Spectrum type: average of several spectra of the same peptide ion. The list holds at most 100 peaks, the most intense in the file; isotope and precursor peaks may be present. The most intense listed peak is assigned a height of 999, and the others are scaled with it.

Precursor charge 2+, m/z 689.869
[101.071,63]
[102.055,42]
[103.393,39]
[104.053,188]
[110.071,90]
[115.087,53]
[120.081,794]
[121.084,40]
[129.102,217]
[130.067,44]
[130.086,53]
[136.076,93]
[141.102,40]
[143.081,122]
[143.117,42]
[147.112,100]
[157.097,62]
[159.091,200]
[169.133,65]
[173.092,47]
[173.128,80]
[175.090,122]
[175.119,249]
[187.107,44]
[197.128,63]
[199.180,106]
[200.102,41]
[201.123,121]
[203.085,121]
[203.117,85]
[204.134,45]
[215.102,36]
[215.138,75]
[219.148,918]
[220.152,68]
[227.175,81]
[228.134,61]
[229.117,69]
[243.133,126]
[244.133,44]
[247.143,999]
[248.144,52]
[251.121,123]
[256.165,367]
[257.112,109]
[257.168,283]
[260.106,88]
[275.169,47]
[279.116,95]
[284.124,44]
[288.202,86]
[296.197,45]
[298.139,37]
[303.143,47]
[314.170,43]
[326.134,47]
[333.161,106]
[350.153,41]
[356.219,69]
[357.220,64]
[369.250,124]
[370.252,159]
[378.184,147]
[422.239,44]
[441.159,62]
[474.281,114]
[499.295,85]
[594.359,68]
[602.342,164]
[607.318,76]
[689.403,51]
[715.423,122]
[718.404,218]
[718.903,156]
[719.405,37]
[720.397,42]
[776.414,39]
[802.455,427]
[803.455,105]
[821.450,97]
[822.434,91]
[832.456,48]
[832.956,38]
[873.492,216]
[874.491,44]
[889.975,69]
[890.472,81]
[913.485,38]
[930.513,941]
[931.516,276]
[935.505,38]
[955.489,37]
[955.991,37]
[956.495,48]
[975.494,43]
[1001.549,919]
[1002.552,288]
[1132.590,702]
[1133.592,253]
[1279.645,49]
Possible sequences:
1) VFMAGASIQWLR (99%)
Mods: none; Formula: C64H99N17O15S; Bond coverage: 10 of 11; Protein: Glycerol kinase (glpK, P0A6F3); Protein positions: 307-318; Species: Escherichia coli; Order taken from the database: V1-F2
What each peak is: 175.119 -> y1 | 288.202 -> y2 | 474.281 -> y3 | 602.342 -> y4 | 715.423 -> y5 | 802.455 -> y6 | 873.492 -> y7 | 930.513 -> y8 | 1001.549 -> y9 | 1132.590 -> y10 | 247.143 -> b2 | 378.184 -> b3 | 913.485 -> y8-NH3 | 219.148 -> a2 | 173.128 -> int. SI-CO | 175.090 -> int. MA-CO | 200.102 -> int. AGA | 201.123 -> int. SI | 203.085 -> int. MA | 251.121 -> int. FM-CO | 260.106 -> int. MAG | 279.116 -> int. FM | 350.153 -> int. FMA | 101.071 -> imm(Q) | 104.053 -> imm(M) | 120.081 -> imm(F) | 159.091 -> imm(W) | 121.084 -> imm(F) M+1 | 220.152 -> a2 M+1 | 248.144 -> b2 M+1 | 803.455 -> y6 M+1 | 874.491 -> y7 M+1 | 931.516 -> y8 M+1 | 1002.552 -> y9 M+1 | 1133.592 -> y10 M+1

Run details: Sample from Escherichia coli. The data were collected using HCD fragmentation.